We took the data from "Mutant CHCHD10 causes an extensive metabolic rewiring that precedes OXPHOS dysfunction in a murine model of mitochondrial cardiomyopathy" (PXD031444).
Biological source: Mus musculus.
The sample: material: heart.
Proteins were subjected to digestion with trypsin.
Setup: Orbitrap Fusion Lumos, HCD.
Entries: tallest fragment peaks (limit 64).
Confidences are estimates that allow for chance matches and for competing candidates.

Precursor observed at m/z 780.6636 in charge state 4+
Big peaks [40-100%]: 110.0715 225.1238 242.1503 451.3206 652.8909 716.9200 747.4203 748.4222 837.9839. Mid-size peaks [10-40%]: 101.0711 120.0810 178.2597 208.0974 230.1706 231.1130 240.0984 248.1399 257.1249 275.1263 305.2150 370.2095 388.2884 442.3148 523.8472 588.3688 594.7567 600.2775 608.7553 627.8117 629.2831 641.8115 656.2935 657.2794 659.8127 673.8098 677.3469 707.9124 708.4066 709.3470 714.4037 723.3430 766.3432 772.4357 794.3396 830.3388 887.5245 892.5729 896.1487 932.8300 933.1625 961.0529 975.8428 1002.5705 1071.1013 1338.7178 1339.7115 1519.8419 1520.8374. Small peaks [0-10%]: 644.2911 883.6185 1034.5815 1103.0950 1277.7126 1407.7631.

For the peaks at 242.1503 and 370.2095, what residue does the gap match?
The distance between the peaks is 128.0592, which fits the residue mass of glutamine (Q), 128.0586.

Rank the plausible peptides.
LQQFFNHHM[Oxidation]FVLEQEEYK[TMTpro]K[TMTpro]
Conf.: 90%
Alternatives: LQQFFNHH[Oxidation]MFVLEQEEYK[TMTpro]K[TMTpro] (confidence 5%)
These differ only in where the modification sits.

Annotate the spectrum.
101.0711: immonium Q
110.0715: immonium H
120.0810: immonium F
225.1238: b2-NH3
242.1503: b2
257.1249: int QQ
275.1263: int HH
305.2150: intact tag
370.2095: b3
442.3148: y2++
451.3206: y1
523.8472: y3++
588.3688: y4++
600.2775: b9++
652.8909: y5++
673.8098: b10++
707.9124: y6-H2O++
708.4066: y6-NH3++
716.9200: y6++
723.3430: b11++
772.4357: y7-H2O++
837.9839: y8++
883.6185: y2
887.5245: y9++
961.0529: y10++
1071.1013: y12-CH4SO++
1103.0950: y12++

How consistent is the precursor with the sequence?
theoretical_mz=780.6622; error=+1.8 ppm.

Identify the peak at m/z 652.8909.
The m/z 652.8909 peak is y5++, meaning the last 5 residues (EEYKK), charge 2+.